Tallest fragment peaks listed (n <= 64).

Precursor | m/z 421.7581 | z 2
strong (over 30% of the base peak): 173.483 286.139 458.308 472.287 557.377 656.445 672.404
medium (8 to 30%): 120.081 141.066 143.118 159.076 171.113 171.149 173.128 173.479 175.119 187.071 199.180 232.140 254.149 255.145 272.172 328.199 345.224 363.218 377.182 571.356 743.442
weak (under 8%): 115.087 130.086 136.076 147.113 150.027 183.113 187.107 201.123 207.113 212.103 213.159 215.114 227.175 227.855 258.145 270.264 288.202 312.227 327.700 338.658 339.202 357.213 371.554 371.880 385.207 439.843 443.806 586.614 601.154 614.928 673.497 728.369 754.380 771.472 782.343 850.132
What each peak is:
175.119: y1
232.140: y2
345.224: y3
458.308: y4
557.377: y5
656.445: y6
771.472: y7
187.071: b2
286.139: b3
385.207: b4
215.114: y2-NH3
328.199: y3-NH3
159.076: a2
258.145: a3
357.213: a4
143.118: int. IG-CO
171.113: int. IG
199.180: int. LI-CO
213.159: int. VL
227.175: int. LI
312.227: int. VVL
Interpretation: ADVVLIGR
Assignment confidence: 99%
Modifications: none | Elemental formula: C37H67N11O11 | Monoisotopic mass: 841.5022 Da | Intensity explained: 50% | Observed mass: 841.502 Da | Residues the ladder does not order: none

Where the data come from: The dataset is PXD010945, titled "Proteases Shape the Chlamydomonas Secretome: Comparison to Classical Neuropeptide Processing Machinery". The sample is from Chlamydomonas reinhardtii. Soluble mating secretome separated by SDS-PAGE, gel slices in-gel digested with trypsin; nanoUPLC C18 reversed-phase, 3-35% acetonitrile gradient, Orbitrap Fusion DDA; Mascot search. Sample conditions: material: soluble secretome of mating gametes; extract: SDS-PAGE gel slice, tryptic digest. The digesting enzyme was trypsin. Measured on Orbitrap Fusion (HCD).